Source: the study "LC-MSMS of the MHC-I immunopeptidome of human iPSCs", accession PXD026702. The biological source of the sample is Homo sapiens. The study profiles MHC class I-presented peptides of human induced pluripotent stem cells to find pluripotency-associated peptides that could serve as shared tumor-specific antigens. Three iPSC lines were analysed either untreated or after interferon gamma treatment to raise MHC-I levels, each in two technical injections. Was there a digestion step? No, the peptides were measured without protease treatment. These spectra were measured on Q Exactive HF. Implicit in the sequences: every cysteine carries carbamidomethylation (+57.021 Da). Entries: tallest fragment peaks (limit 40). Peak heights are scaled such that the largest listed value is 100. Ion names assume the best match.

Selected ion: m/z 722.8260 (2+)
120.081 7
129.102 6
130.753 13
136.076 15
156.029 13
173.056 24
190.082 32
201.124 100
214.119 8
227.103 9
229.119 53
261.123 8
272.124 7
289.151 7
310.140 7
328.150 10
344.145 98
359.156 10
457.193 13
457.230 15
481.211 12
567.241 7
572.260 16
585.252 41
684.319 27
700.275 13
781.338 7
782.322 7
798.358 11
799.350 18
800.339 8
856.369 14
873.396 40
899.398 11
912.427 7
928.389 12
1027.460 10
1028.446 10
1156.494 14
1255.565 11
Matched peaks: 190.082 y2 +NG; 289.151 y3 +V; 873.396 y8; 229.119 b2 +DI; 344.145 b3 +D; 457.230 b4 +L; 572.260 b5 +D; 798.358 b7 +PE; 899.398 b8 +T; 1028.446 b9 +E; 1156.494 b10 +Q; 1255.565 b11 +V; 173.056 y2-17; 272.124 y3-17; 856.369 y8-17; 201.124 a2; 214.119 VN internal; 227.103 PE internal; 310.140 PET-18 internal; 328.150 PET internal; 359.156 TEQ internal; 457.193 PETE internal; 585.252 PETEQ internal; 684.319 PETEQV internal
Candidate sequences:
- DIDLDPETEQVNG: 99%
PTMs: none; Elemental formula: C59H93N15O27; Theoretical neutral mass: 1443.6365 Da; Cleavages seen: 9 of 12; From protein: C-1-tetrahydrofolate synthase, cytoplasmic (MTHFD1, P11586); Precursor neutral mass: 1443.637 Da; Residues the ladder does not order: D1-I2, P6-E7, N12-G13